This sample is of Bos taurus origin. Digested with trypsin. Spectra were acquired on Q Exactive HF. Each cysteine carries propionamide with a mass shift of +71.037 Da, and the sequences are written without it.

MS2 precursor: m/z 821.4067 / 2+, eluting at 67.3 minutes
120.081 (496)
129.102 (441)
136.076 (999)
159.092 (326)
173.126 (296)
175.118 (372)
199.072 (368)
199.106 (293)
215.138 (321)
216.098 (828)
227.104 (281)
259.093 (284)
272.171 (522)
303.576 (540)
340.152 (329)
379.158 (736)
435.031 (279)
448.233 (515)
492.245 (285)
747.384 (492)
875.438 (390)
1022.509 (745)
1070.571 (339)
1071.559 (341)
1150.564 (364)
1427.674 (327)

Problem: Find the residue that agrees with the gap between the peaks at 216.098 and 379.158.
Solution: The gap is 163.060, which matches tyrosine (Y), residue mass 163.063.

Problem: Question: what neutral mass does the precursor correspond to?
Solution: 1640.799 Da, from (m/z − 1.00728) × 2.

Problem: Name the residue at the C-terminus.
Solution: R = arginine.

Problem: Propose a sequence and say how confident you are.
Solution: SQYLQFQLADMAAR
Chance of being right: 99%

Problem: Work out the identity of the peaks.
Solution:
* 136.076 = imm(Y)
* 216.098 = b2
* 1022.509 = y9
* 379.158 = b3
* 448.233 = y4
* 120.081 = imm(F)
* 747.384 = y7
* 875.438 = y8
* 175.118 = y1
* 199.072 = b2-NH3
* 1150.564 = y10
* 492.245 = b4

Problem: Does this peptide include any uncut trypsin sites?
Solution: The peptide contains none.

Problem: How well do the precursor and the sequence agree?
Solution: Compared with the calculated m/z (821.4063), the error amounts to +0.5 ppm.

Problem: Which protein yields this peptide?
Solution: Isobutyryl-CoA dehydrogenase, mitochondrial (ACAD8, Q0NXR6), residues 313 to 326.